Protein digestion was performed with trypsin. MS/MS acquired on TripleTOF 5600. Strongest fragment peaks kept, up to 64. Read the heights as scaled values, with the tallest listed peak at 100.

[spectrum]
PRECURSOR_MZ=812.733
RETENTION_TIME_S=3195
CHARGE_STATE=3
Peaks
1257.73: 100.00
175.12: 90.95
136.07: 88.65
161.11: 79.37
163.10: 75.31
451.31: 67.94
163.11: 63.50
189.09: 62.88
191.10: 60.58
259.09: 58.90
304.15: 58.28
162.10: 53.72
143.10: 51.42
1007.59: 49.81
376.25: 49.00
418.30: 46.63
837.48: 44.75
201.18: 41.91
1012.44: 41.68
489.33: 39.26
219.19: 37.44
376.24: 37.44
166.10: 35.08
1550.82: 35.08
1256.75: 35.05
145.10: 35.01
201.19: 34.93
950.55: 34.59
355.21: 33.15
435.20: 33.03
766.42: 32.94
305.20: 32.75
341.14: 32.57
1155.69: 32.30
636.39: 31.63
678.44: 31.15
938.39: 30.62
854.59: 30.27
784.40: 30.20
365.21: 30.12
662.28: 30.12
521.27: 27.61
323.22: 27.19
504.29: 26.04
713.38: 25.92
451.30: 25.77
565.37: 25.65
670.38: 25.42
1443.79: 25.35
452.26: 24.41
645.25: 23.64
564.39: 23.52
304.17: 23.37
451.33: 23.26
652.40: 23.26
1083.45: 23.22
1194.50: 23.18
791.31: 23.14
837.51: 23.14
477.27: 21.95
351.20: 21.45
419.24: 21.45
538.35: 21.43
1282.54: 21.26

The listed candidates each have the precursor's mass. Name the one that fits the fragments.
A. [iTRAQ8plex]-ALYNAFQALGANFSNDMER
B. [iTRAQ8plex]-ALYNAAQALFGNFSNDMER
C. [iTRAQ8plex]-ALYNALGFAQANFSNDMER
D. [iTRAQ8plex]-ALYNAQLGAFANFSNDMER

[iTRAQ8plex]-ALYNALGFAQANFSNDMER, choice C.

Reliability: 0.99
Explained peaks: imm(Y) = 136.07; y1 = 175.12; b1 = 376.25; y3 = 435.20; b2 = 489.33; b3 = 652.40; b5 = 837.48; b6 = 950.55; b7 = 1007.59; y9 = 1083.45; y10-NH3 = 1194.50; y11 = 1282.54